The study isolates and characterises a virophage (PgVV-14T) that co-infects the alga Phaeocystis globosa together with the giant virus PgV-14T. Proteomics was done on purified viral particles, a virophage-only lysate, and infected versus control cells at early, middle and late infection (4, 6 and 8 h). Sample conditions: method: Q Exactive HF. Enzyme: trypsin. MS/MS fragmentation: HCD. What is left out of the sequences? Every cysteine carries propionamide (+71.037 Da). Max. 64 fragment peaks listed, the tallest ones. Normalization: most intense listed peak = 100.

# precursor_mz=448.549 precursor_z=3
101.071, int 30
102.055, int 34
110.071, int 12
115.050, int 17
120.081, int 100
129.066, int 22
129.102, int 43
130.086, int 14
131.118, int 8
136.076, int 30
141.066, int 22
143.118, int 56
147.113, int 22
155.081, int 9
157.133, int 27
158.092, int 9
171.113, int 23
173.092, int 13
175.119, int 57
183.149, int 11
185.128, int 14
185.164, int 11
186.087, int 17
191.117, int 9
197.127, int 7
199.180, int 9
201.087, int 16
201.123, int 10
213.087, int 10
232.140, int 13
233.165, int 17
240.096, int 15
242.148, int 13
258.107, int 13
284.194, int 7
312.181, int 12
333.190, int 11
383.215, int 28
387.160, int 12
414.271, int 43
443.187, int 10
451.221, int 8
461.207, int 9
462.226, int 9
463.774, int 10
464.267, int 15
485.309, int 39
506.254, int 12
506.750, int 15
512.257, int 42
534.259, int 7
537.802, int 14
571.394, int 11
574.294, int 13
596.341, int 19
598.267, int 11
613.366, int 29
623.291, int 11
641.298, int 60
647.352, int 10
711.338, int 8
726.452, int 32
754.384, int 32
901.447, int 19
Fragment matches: 120.081 is Imm-F, 641.298 is y5, 175.119 is y1, 512.257 is y4, 102.055 is Imm-E, 754.384 is y6, 101.071 is Imm-Q, 383.215 is y3, 901.447 is y7, 115.050 is b2, 186.087 is b3, 506.750 is y8-NH3++, 240.096 is internal GAE-H2O, 258.107 is internal GAE, 110.071 is Imm-H, 312.181 is y2, 506.254 is y8-H2O++, 623.291 is y5-H2O, 443.187 is b5, 158.092 is a3
Likeliest peptide: GGAEQFLEEAHR
Posterior probability: 99%
Mods: none
Chemical formula: C57H86N18O20
Monoisotopic mass: 1342.6266 Da
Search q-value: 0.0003
Measured neutral mass: 1342.625 Da
Residues the ladder does not order: E4-Q5